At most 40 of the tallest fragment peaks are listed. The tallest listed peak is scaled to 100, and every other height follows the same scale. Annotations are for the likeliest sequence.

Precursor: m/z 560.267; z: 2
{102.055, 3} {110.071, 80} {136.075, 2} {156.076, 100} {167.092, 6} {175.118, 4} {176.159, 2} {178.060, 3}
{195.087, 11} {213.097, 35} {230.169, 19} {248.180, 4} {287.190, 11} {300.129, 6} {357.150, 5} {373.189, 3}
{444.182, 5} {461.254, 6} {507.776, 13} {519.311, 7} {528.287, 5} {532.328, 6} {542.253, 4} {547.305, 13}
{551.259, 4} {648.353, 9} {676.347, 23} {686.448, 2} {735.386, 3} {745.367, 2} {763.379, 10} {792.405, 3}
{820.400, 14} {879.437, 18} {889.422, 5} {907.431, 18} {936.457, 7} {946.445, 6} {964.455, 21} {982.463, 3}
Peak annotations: 156.076 y1, 213.097 y2, 300.129 y3, 357.150 y4, 444.182 y5, 287.190 b1, 547.305 b3, 676.347 b4, 763.379 b5, 820.400 b6, 907.431 b7, 964.455 b8, 195.087 y2-H2O, 745.367 b5-H2O, 889.422 b7-H2O, 946.445 b8-H2O, 519.311 a3, 648.353 a4, 735.386 a5, 792.405 a6, 879.437 a7, 936.457 a8, 551.259 precursor-H2O++, 102.055 imm(E), 110.071 imm(H), 136.075 imm(Y), 230.169 intact tag
Proposed sequence: [+229.1629]-GPYESGSGH
Confidence: high
Modifications: a TMT 6/10/11-plex tag on the N-terminus
Chemical formula: C45[13C]4H71N12[15N]O17
Monoisotopic mass: 1118.5195 Da
Explained intensity: 88%
Species: Homo sapiens
Measured neutral mass: 1118.519 Da
Peptide ends: one end was not made by the enzyme

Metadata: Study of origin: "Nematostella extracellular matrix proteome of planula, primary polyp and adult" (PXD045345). The sample is from Nematostella vectensis. Sample details: material: decellularized mesoglea (extracellular matrix). Digestion protease: trypsin. Run on Q Exactive.